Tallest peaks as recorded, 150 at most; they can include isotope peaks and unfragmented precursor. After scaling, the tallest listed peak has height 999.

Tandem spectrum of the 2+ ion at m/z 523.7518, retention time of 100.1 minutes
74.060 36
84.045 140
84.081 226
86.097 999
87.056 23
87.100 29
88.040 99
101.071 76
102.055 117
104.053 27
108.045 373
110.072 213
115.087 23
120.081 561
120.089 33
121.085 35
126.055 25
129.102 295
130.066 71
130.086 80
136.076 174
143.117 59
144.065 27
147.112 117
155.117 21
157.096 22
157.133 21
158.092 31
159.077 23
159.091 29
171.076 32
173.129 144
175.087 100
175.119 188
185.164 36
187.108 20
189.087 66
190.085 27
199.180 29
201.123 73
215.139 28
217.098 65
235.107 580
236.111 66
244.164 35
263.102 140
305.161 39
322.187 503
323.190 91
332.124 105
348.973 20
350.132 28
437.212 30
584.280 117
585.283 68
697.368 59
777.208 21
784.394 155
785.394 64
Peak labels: imm L/I at 86.097; a2 at 235.107; imm F at 120.081; y2 at 322.187; y1 at 175.119; y6 at 784.394; int SI-CO at 173.129; b2 at 263.102; y4 at 584.280; b3-H2O at 332.124; a1 at 88.040; y2 isotope at 323.190; int SI at 201.123; y4 isotope at 585.283; a2 isotope at 236.111; y6 isotope at 785.394; y5 at 697.368; y2-NH3 at 305.161; imm F isotope at 121.085; y1-NH3 at 158.092; y3 at 437.212; imm L/I isotope at 87.100; b3 at 350.132
First choice: DFSIFDFR, probability 99%
Theoretical neutral mass: 1045.4869 Da
Intensity explained: 61%
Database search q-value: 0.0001
Stretches of unproven order: D1-F2

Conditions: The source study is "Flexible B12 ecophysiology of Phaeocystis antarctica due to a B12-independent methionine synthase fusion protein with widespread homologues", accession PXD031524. This sample is of Phaeocystis antarctica origin. Proteolysis: trypsin. Acquired on Q Exactive.